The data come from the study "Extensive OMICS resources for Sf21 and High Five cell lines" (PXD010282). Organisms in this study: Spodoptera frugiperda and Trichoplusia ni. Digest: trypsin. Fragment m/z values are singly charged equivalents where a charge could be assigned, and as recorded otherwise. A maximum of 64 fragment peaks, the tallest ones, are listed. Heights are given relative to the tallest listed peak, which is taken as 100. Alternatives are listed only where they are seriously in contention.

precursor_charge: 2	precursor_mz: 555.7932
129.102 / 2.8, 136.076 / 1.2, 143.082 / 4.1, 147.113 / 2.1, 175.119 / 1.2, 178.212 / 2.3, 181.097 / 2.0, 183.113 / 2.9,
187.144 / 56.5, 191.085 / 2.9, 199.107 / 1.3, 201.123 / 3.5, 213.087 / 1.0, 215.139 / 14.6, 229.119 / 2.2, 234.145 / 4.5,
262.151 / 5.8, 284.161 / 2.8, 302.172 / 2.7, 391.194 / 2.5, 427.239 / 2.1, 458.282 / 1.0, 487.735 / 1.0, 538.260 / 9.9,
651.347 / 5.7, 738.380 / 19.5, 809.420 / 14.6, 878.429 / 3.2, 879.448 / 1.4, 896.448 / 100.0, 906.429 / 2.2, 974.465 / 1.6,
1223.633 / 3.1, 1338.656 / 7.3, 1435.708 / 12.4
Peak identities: 175.119 y1 | 262.151 y2 | 391.194 y3 | 538.260 y4 | 651.347 y5 | 738.380 y6 | 809.420 y7 | 896.448 y8 | 215.139 b2 | 302.172 b3 | 878.429 y8-H2O | 284.161 b3-H2O | 187.144 a2 | 183.113 internal LS-H2O | 201.123 internal LS
Peptide call: TLSASLFESR (99%)
Modifications: none | Molecular formula: C48H79N13O17 | Error: +0.1 ppm | Bond coverage: 8 of 9 | Protein match: tRNA pseudouridine(55) synthase (LOC113496026, A0A7E5VRW1) | Taxon: Trichoplusia ni | Precursor neutral mass: 1109.572 Da | Order not shown by the fragments: T1-L2